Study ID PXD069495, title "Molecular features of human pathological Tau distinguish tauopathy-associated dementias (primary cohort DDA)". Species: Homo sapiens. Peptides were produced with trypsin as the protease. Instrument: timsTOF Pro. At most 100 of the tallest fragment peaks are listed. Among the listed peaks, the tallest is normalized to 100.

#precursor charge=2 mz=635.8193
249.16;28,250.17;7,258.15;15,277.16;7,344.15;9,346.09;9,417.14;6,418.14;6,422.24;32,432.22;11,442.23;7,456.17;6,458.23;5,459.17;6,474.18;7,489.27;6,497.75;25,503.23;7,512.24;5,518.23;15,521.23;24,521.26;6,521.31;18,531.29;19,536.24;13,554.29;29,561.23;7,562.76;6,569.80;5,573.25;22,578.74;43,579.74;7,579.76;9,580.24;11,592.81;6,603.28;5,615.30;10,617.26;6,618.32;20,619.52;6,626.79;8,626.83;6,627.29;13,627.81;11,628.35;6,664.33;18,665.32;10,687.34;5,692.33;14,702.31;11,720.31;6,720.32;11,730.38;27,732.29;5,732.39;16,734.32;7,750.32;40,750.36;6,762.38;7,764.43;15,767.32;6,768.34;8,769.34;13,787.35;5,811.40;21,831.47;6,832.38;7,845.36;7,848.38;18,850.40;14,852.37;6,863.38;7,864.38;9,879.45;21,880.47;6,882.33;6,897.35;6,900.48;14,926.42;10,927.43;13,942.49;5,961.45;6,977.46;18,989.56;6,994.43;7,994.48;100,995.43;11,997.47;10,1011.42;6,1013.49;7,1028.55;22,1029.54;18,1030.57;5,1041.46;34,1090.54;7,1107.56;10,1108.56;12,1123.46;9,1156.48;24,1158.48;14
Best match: YIDDKDVFQK
Confidence: 99%
Modifications: none
Chemical formula: C58H87N13O19
Bonds covered: 7 of 9
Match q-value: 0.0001
Species: Homo sapiens
Observed mass: 1269.624 Da
Stretches of unproven order: K5-D6, F8-Q9
Annotation: 249.16 a2, 258.15 y2-NH3, 277.16 b2, 422.24 y3, 458.23 internal DKDV, 474.18 internal DDKD, 497.75 y8++, 521.31 y4, 554.29 y9++, 562.76 b9++, 618.32 y5-H2O, 750.32 b6, 764.43 y6, 832.38 b7-NH3, 879.45 y7, 977.46 y8-NH3, 994.48 y8, 1090.54 y9-NH3, 1107.56 y9, 1108.56 y9 13C